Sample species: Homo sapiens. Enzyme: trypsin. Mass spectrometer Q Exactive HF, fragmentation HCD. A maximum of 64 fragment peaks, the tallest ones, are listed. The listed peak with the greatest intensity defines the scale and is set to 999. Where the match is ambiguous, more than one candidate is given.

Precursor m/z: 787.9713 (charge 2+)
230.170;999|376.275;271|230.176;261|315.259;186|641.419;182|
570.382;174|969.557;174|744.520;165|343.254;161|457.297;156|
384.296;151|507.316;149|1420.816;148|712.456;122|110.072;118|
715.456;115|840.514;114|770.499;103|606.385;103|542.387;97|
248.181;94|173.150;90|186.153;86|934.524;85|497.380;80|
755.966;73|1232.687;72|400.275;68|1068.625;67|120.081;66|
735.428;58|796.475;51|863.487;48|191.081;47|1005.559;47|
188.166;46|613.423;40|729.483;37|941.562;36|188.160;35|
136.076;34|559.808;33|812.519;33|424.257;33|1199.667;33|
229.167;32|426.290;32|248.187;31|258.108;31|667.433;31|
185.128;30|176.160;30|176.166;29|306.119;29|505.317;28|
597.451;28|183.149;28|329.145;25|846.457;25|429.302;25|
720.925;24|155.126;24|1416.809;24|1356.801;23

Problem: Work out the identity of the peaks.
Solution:
- 230.170: tag ion
- 376.275: y1
- 315.259: a1
- 641.419: b5
- 570.382: b4
- 969.557: b8
- 343.254: b1
- 457.297: b3
- 507.316: y2
- 712.456: b6
- 840.514: b7
- 606.385: y3
- 542.387: a4
- 934.524: y6
- 1232.687: y10
- 400.275: b2
- 1068.625: b9
- 735.428: y4
- 863.487: y5
- 1005.559: y7
- 613.423: a5
- 941.562: a8
- 812.519: a7
- 1199.667: b10
- 329.145: int. AQE
- 846.457: y5-NH3
- 429.302: a3

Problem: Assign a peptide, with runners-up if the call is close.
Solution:
1. [TMT6plex]-IGGLAAQEVMK[TMT6plex] (firm)

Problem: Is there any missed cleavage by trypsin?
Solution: None.

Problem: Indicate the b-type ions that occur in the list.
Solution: b1, b2, b3, b4, b5, b6, b7, b8, b9 and b10.

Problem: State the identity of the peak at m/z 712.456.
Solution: The m/z 712.456 peak is b6, meaning the first 6 residues (IGGLAA), charge 1+.

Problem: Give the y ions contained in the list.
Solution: y1, y2, y3, y4, y5, y6, y7 and y10.